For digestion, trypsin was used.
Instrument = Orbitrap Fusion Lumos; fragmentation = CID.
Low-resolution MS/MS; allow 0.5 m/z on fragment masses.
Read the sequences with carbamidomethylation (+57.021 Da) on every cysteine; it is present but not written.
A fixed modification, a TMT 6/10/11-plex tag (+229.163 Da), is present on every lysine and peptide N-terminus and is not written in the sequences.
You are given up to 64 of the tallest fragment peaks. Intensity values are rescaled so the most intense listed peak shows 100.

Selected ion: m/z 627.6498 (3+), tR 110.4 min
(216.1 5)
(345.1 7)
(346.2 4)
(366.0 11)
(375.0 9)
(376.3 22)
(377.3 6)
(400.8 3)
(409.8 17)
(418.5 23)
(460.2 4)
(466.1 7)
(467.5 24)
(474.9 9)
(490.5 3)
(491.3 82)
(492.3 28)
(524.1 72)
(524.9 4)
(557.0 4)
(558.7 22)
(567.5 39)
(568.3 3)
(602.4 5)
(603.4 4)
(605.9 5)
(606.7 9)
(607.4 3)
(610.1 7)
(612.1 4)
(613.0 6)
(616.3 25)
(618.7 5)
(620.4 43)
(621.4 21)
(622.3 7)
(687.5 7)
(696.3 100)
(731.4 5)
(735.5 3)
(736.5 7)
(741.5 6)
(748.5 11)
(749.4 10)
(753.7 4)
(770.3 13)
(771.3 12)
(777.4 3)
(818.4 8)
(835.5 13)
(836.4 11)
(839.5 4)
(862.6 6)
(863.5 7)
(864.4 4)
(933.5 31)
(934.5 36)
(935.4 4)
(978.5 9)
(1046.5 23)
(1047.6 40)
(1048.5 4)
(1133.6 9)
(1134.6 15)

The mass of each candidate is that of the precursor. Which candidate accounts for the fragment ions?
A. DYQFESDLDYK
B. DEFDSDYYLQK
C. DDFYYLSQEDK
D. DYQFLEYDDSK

(C)
The number of matched b and y ions is 3 for A, 4 for B, 15 for C and 3 for D.

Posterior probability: 99%
Peak annotations: 696.3: b9²⁺, 491.3: y2, 524.1: b6²⁺, 620.4: y3, 567.5: b7²⁺, 933.5: b5, 492.3: y2+i, 467.5: b5²⁺, 418.5: y5²⁺, 1046.5: b6, 376.3: y1, 621.4: y3+i, 835.5: y5, 770.3: b4, 748.5: y4, 474.9: y6²⁺, 375.0: y4²⁺, 1133.6: b7, 818.4: y5-NH3, 345.1: b1, 377.3: y1+i, 731.4: y4-NH3, 602.4: y3-H2O, 460.2: b2, 607.4: b3